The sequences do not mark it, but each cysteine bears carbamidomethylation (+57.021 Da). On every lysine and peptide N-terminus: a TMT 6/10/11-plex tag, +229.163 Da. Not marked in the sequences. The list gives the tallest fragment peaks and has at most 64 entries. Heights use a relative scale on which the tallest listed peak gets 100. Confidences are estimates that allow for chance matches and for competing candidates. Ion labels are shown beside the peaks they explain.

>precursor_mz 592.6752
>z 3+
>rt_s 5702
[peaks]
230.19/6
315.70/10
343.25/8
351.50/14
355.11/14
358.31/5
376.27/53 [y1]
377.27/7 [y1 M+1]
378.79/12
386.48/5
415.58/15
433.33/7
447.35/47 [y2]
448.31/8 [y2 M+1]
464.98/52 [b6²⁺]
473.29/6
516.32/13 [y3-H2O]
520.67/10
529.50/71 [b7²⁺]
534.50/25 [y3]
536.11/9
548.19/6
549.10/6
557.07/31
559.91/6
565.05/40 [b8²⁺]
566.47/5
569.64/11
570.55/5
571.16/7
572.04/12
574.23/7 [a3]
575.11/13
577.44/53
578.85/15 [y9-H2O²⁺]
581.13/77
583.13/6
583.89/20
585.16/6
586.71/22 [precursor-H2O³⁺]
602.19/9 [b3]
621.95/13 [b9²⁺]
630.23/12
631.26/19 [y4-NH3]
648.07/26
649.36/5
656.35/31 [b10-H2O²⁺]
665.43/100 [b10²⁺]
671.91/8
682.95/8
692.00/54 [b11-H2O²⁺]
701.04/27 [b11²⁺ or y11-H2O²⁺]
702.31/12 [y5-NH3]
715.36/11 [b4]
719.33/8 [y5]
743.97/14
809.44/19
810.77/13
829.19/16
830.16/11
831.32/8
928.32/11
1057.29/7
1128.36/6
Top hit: QMLLNVEANSAK
Probability correct: 0.99
Alternatives: none
Mods: only the fixed ones
Molecular formula: C71[13C]8H136N18[15N]2O23S
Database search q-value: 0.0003
Protein: Fibronectin type III and SPRY domain-containing protein 1 (FSD1, Q9BTV5)
Precursor neutral mass: 1775.004 Da
Order not shown by the fragments: Q1-L3, N5-V6

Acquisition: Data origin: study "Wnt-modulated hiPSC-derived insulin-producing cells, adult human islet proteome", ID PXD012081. The origin of the sample is Homo sapiens. Sample conditions: run type: fraction series; material: hiPSC-derived pancreatic endocrine cells and adult pancreatic islets (mixed in TMT pool); extract: basic pH reversed-phase peptide fraction. Protease for the digest: trypsin. Data were collected with CID fragmentation on Orbitrap Fusion. Low-resolution MS/MS; allow 0.5 m/z on fragment masses.